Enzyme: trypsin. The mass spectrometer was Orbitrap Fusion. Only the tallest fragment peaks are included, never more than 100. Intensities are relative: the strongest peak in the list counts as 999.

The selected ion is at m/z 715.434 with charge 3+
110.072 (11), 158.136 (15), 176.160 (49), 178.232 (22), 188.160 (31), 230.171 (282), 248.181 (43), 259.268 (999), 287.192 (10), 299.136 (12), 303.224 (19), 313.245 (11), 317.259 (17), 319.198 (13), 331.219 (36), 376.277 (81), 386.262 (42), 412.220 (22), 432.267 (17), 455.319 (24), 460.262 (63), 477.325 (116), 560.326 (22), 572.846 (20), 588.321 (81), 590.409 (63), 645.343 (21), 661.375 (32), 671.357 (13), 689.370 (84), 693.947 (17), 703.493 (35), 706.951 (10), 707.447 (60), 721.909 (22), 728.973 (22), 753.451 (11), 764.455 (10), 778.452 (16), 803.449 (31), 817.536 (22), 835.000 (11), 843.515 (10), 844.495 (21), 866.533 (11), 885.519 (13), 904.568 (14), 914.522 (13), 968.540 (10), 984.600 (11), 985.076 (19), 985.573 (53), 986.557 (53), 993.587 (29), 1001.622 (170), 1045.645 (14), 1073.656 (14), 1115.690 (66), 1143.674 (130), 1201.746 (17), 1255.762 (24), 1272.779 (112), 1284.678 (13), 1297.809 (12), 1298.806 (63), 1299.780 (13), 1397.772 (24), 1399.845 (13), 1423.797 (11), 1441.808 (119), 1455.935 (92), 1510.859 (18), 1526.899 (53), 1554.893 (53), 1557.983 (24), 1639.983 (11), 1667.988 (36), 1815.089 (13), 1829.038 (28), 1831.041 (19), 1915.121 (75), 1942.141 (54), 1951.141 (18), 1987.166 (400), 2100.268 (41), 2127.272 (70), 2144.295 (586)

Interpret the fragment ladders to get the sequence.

Since the precursor at m/z 715.434 has charge 3+, its neutral mass is 2143.280 Da.

y ions in order from the C-terminus, measured from water plus a proton (19.018):
y1 376.277: +357.259 = K(+229.16)
y2 477.325: +101.048 = T
y3 590.409: +113.084 = L/I
y4 703.493: +113.084 = L/I
y5 817.536: +114.043 = N
y6 904.568: +87.032 = S
y7 1001.622: +97.054 = P
y9 1455.935: +454.313 = perhaps K(+229.16) + P (order unknown)
Gap between the last y ion and the whole peptide (MH+): 688.35 = a gap, left open

Beginning at a proton (1.007), read the b ions from the N-terminus:
b1 331.219: +330.212 = T with the terminal +229.16
b2 460.262: +129.043 = E
b3 588.321: +128.059 = Q
b4 689.370: +101.049 = T
b6 1143.674: +454.304 = perhaps K(+229.16) + P (order unknown)
b? 1441.808: +298.134 = a gap, left open
b? 1554.893: +113.085 = L/I
b? 1667.988: +113.095 = L/I
The last b ion falls 458.29 short of MH+ minus water, which corresponds to perhaps K(+229.16) + T (order unknown)

From these steps alone: (tmt)-TEQT<454.304>PSNLLTK(tmt). Mass does not tell L from I, so L stands for either.

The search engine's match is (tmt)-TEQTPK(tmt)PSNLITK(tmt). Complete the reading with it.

The gap of 454.304 is PK(tmt), calculated 454.311.
Peptide mass: 2143.282 Da (calculated).

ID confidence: high, 99%
Peaks accounted for:
m/z 376.277: y1
m/z 477.325: y2
m/z 590.409: y3
m/z 703.493: y4
m/z 817.536: y5
m/z 904.568: y6
m/z 1001.622: y7
m/z 1455.935: y9
m/z 331.219: b1
m/z 460.262: b2
m/z 588.321: b3
m/z 689.370: b4
m/z 1143.674: b6
m/z 1441.808: b9
m/z 1554.893: b10
m/z 1667.988: b11
m/z 287.192: y3-NH3^2+
m/z 984.600: y7-NH3
m/z 671.357: b4-H2O
m/z 1423.797: b9-H2O
m/z 303.224: a1
m/z 432.267: a2
m/z 560.326: a3
m/z 661.375: a4
m/z 1115.690: a6
m/z 1526.899: a10
m/z 1639.983: a11
m/z 2144.295: parent
m/z 299.136: PSN internal
m/z 412.220: PSNL internal
m/z 753.451: PK(tmt)PSN internal
m/z 866.533: PK(tmt)PSNL internal
m/z 230.171: cleaved tag